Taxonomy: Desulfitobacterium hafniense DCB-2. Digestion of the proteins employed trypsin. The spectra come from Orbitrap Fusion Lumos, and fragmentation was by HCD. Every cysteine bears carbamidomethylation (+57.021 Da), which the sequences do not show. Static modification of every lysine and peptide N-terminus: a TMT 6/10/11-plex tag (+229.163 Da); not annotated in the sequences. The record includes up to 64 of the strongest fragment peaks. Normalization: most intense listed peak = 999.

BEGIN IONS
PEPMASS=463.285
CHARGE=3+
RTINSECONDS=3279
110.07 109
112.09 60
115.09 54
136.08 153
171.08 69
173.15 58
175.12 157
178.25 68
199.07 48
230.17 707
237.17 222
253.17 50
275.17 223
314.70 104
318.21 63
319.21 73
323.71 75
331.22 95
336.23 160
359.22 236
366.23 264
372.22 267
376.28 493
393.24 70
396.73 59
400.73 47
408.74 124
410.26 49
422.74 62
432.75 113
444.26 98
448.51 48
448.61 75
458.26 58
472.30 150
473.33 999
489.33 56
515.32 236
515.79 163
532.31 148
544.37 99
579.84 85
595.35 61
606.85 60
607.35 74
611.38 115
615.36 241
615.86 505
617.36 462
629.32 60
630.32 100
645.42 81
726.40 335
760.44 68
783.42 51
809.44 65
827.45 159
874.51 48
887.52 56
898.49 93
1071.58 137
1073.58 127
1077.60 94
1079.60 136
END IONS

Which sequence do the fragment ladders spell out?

Precursor m/z 463.285, charge 3+, neutral mass 1386.833 Da.

y ladder, starting at 19.018 for water plus a proton, read from the C-terminus:
y1 376.28: +357.26 = K(+229.16)
y2 473.33: +97.05 = P
y3 544.37: +71.04 = A
y4 645.42: +101.05 = T
y5 760.44: +115.02 = D
Mass difference, last y ion to MH+: 627.40 = an unassigned stretch

We read the b series from the N-terminus, starting from a proton (1.007):
b1 359.22: +358.21 = E with the terminal +229.16
b2 472.30: +113.08 = L/I

Given the precursor mass, the b ion at 472.30 and the y ion at 760.44 break bonds that are 156.11 apart: R

Result: EIRDTAPK, 1386.824 Da (calculated). The masses do not tell L from I, so that choice is not read from the ladders.

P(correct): 99%
Fragment ions: 376.28 y1, 473.33 y2, 237.17 y2^2, 544.37 y3, 645.42 y4, 760.44 y5, 515.32 y7^2, 359.22 b1, 472.30 b2, 314.70 b3^2, 372.22 b4^2, 422.74 b5^2, 458.26 b6^2, 611.38 b3-NH3, 726.40 b4-NH3, 827.45 b5-NH3, 898.49 b6-NH3, 331.22 a1, 112.09 Imm-R-NH3, 230.17 intact tag